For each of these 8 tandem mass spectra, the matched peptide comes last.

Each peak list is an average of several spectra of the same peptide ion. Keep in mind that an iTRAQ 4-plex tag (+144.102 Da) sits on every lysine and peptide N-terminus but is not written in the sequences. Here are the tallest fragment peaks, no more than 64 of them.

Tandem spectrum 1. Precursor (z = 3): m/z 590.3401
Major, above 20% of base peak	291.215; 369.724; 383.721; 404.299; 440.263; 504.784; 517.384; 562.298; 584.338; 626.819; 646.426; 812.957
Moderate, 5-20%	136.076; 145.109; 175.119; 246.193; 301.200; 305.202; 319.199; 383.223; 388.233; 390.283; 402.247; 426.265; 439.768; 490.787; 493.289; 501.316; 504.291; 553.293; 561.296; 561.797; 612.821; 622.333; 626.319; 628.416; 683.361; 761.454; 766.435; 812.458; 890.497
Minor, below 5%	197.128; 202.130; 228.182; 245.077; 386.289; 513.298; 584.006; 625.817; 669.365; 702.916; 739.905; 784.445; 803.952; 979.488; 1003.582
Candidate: GYKEIEDEIIK
Assignment confidence: 0.99
Formula: C72[13C]9H133N16[15N]3O24
Backbone bonds with an ion: 10 of 10
Assignments: 562.298 = b7(2+), 291.215 = y1, 404.299 = y2, 626.819 = b8(2+), 383.721 = b4(2+), 504.784 = b6(2+), 646.426 = y4, 584.338 = precursor-H2O(3+), 517.384 = y3, 440.263 = b5(2+), 145.109 = tag ion, 761.454 = y5, 683.361 = b9(2+), 766.435 = b4, 319.199 = b3(2+), 890.497 = y6, 628.416 = y4-H2O, 136.076 = Imm-Y, 402.247 = internal-KE, 493.289 = y7-H2O(2+), 553.293 = b7-H2O(2+), 784.445 = y10(2+), 702.916 = y9(2+), 202.130 = b1, 1003.582 = y7, 245.077 = internal-ED, 386.289 = y2-H2O, 739.905 = b10(2+)

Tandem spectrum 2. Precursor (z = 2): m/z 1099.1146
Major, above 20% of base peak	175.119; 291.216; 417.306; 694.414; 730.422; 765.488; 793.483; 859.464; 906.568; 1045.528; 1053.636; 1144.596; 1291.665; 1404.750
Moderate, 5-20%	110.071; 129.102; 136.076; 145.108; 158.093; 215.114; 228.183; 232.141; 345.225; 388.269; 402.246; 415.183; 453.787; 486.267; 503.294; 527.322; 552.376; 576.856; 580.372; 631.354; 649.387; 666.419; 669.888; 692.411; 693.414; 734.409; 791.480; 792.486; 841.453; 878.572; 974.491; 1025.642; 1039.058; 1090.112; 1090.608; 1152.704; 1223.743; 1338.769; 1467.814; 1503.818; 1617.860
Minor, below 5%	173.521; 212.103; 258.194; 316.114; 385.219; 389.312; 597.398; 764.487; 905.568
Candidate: KYNVLFVADEVQTGLGR
Assignment confidence: 0.99
Formula: C94[13C]6H161N25[15N]2O28
Backbone bonds with an ion: 16 of 16
Assignments: 694.414 = b3, 859.464 = y8, 793.483 = b4, 906.568 = b5, 765.488 = a4, 1291.665 = y12, 1045.528 = y10, 1404.750 = y13, 1144.596 = y11, 730.422 = y7, 1053.636 = b6, 175.119 = y1, 417.306 = b1, 974.491 = y9, 145.108 = tag ion, 503.294 = y5, 402.246 = y4, 1152.704 = b7, 1090.608 = precursor-NH3(2+), 580.372 = b2, 552.376 = a2, 631.354 = y6, 1617.860 = y15, 1503.818 = y14, 1338.769 = b9, 232.141 = y2, 669.888 = b9(2+), 734.409 = b10(2+), 1025.642 = a6, 666.419 = a3, 215.114 = y2-NH3, 136.076 = Imm-Y, 841.453 = y8-H2O, 1090.112 = precursor-H2O(2+), 878.572 = a5, 158.093 = y1-NH3, 345.225 = y3, 415.183 = internal-VADE, 1223.743 = b8, 486.267 = y5-NH3, 1467.814 = b10, 389.312 = a1, 316.114 = internal-ADE, 385.219 = y4-NH3

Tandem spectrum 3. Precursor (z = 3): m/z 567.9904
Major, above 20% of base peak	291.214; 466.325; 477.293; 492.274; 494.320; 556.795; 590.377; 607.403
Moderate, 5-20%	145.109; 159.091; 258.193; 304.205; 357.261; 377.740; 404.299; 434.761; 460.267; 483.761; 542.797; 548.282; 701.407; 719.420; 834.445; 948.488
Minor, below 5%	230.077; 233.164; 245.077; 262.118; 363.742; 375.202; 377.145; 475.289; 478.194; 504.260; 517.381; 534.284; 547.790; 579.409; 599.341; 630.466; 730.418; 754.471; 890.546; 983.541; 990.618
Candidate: LVHIFNDEIWK
Assignment confidence: 0.99
Formula: C76[13C]6H124N18[15N]2O19
Backbone bonds with an ion: 10 of 10
Assignments: 477.293 = y2, 494.320 = b3, 291.214 = y1, 492.274 = b7(2+), 556.795 = b8(2+), 590.377 = y3, 607.403 = b4, 466.325 = a3, 719.420 = y4, 948.488 = y6, 145.109 = tag ion, 357.261 = b2, 834.445 = y5, 434.761 = b6(2+), 304.205 = b4(2+), 701.407 = y4-H2O, 548.282 = y7(2+), 377.740 = b5(2+), 460.267 = y2-NH3, 483.761 = b7-NH3(2+), 258.193 = b1, 159.091 = Imm-W, 579.409 = a4, 377.145 = internal-FND, 754.471 = b5, 230.077 = internal-ND, 262.118 = internal-FN, 983.541 = b7, 547.790 = b8-H2O(2+), 245.077 = internal-DE, 375.202 = internal-IFN

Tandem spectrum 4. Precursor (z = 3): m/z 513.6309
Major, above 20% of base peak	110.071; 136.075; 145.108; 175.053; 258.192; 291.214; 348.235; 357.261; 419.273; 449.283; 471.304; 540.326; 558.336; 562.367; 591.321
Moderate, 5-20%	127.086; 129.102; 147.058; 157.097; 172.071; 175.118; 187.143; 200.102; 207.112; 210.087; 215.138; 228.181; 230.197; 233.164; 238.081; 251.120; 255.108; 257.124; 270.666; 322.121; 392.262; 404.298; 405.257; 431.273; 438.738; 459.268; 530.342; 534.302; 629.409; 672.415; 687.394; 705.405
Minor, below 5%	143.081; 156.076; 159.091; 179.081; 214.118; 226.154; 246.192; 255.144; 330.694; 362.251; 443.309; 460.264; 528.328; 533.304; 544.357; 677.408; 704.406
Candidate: IVNSFNGTLTGK
Assignment confidence: 0.99
Formula: C63[13C]6H115N17[15N]2O20
Backbone bonds with an ion: 9 of 11
Assignments: 348.235 = y2, 449.283 = y3, 291.214 = y1, 145.108 = tag ion, 558.336 = b4, 471.304 = b3, 540.326 = b4-H2O, 258.192 = b1, 562.367 = y4, 357.261 = b2, 230.197 = a1, 187.143 = internal-TL-CO, 530.342 = a4, 687.394 = b5-H2O, 705.405 = b5, 215.138 = internal-TL, 431.273 = y3-H2O, 172.071 = internal-NG, 544.357 = y4-H2O, 443.309 = a3, 214.118 = internal-VN, 677.408 = a5

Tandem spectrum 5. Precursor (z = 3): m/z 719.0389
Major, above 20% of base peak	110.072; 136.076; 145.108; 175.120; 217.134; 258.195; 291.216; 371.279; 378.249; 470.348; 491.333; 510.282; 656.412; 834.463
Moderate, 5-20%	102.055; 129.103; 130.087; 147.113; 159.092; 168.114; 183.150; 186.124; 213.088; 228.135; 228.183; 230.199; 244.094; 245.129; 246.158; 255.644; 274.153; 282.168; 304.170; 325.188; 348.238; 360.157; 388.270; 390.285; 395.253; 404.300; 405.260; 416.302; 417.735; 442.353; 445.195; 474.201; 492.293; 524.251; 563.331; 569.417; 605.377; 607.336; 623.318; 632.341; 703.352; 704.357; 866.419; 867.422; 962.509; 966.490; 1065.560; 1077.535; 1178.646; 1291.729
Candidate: HLDPLNPFDNENNISK
Assignment confidence: 0.99
Formula: C89[13C]6H147N25[15N]2O30
Backbone bonds with an ion: 11 of 15
Assignments: 510.282 = b3, 291.216 = y1, 378.249 = y2, 145.108 = tag ion, 834.463 = b6, 110.072 = Imm-H, 217.134 = internal-PF-CO, 491.333 = y3, 360.157 = internal-PFD, 605.377 = y4, 607.336 = b4, 325.188 = internal-PLN, 395.253 = b2, 1077.535 = y8, 245.129 = internal-PF, 282.168 = b1, 213.088 = internal-DP, 228.135 = internal-LN, 102.055 = Imm-E, 417.735 = b6(2+), 474.201 = internal-NPFD, 244.094 = internal-NE, 255.644 = b3(2+), 304.170 = b4(2+), 962.509 = y7

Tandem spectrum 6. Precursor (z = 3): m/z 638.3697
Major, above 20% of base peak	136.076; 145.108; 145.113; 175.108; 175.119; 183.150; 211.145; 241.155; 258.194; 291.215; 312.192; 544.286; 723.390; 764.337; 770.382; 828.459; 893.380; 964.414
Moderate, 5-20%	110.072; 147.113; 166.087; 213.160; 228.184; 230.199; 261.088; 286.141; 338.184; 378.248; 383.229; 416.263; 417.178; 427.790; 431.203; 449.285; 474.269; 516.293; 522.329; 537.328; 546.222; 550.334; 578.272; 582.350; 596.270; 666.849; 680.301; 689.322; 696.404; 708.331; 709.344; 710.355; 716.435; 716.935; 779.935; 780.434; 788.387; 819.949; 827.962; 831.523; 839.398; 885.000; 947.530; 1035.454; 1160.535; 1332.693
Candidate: LPIINGVDLEREEK
Assignment confidence: 0.90
Formula: C79[13C]6H145N21[15N]2O26
Backbone bonds with an ion: 6 of 13
Assignments: 828.459 = y13(2+), 291.215 = y1, 145.108 = tag ion, 723.390 = y11(2+), 258.194 = b1, 666.849 = y10(2+), 230.199 = a1, 474.269 = y6(2+), 780.434 = y12(2+) M+1, 819.949 = y13-NH3(2+), 779.935 = y12(2+), 1332.693 = y10, 947.530 = y6

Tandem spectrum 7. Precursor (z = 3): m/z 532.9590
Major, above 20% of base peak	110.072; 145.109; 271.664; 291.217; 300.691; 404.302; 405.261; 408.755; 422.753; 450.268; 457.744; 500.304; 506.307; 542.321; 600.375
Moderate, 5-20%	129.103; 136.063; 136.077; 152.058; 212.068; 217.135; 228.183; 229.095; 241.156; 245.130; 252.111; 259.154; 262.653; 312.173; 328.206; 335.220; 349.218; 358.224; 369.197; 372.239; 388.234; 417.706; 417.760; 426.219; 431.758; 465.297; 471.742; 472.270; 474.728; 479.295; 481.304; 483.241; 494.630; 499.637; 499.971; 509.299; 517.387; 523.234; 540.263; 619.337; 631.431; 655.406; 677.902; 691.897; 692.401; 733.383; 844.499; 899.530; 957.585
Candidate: KNS(ph)PFIHNK
Assignment confidence: 0.99
Formula: C61[13C]9H114N18[15N]3O19P
Backbone bonds with an ion: 5 of 8
Assignments: 291.217 = y1, 500.304 = precursor-H3PO4(3+), 405.261 = y2, 542.321 = y3, 271.664 = y3(2+), 300.691 = b3-H3PO4(2+), 110.072 = Imm-H, 600.375 = b3-H3PO4, 422.753 = b5-H3PO4(2+), 145.109 = tag ion, 450.268 = y6(2+), 655.406 = y4, 388.234 = y2-NH3, 349.218 = b4-H3PO4(2+), 217.135 = internal-PF-CO, 245.130 = internal-PF, 844.499 = b5-H3PO4, 328.206 = y4(2+), 252.111 = internal-HN, 479.295 = b6-H3PO4(2+), 957.585 = b6-H3PO4, 899.530 = y6, 471.742 = b5(2+)

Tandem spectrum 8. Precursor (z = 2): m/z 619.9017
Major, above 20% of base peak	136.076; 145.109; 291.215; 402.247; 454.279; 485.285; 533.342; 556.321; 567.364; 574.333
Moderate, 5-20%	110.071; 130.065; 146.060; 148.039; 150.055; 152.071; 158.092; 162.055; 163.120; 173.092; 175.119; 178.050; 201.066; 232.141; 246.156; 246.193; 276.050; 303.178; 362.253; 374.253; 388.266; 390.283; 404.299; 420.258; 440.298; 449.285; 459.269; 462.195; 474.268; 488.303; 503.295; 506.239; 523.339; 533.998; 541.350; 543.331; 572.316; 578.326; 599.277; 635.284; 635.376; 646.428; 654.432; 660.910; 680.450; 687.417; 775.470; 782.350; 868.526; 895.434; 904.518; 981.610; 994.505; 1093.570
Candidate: LISTLIYK
Assignment confidence: 0.99
Formula: C54[13C]6H103N11[15N]2O14
Backbone bonds with an ion: 6 of 7
Assignments: 291.215 = y1, 454.279 = y2, 145.109 = tag ion, 567.364 = y3, 136.076 = Imm-Y, 868.526 = y6, 541.350 = b4-H2O, 680.450 = y4, 981.610 = y7, 440.298 = b3-H2O, 654.432 = b5-H2O

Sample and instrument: Species: Plasmodium falciparum. Fragmentation was done with HCD.